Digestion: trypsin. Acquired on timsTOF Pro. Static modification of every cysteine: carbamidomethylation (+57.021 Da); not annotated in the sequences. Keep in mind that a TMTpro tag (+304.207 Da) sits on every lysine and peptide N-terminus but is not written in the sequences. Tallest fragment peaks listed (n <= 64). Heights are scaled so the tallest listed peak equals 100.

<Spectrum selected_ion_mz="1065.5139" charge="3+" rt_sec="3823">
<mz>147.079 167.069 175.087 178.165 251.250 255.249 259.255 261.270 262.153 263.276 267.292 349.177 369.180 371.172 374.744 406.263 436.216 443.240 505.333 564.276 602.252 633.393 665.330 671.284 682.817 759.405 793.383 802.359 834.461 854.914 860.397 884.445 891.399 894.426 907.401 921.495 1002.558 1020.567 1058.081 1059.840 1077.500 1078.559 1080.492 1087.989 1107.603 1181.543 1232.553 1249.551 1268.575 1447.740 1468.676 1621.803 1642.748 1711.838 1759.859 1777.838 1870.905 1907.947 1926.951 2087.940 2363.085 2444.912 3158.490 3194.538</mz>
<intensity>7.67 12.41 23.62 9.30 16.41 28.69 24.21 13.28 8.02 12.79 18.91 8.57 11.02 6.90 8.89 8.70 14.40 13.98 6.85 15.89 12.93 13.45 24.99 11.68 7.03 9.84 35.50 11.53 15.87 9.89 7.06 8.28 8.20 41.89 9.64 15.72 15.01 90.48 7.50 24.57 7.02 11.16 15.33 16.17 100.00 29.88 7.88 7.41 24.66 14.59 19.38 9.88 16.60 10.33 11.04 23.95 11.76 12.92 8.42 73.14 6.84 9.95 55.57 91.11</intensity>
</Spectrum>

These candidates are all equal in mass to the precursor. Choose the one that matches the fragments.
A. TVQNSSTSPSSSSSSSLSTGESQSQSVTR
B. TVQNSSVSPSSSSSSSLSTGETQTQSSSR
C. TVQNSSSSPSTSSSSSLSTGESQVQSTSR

The answer is B.

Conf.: confident
Annotated peaks:
b(8): 1107.60
precursor: 3194.54
b(7): 1020.57
y(21): 2087.94
y(8): 894.43
y(7): 793.38
y(11): 1181.54
y(6): 665.33
y(12): 1268.58
precursor-NH3^3+: 1059.84
y(14): 1468.68
y(16): 1642.75
y(22)^2+: 1087.99
y(5): 564.28
b(5): 834.46
b(6): 921.50
y(10): 1080.49
b(7)-H2O: 1002.56
b(12)-H2O: 1447.74
y(4): 436.22
b(3): 633.39
b(14)-H2O: 1621.80
b(1): 406.26
y(3): 349.18
b(17): 1926.95
y(2): 262.15
y(13)-NH3^2+: 682.82
b(2): 505.33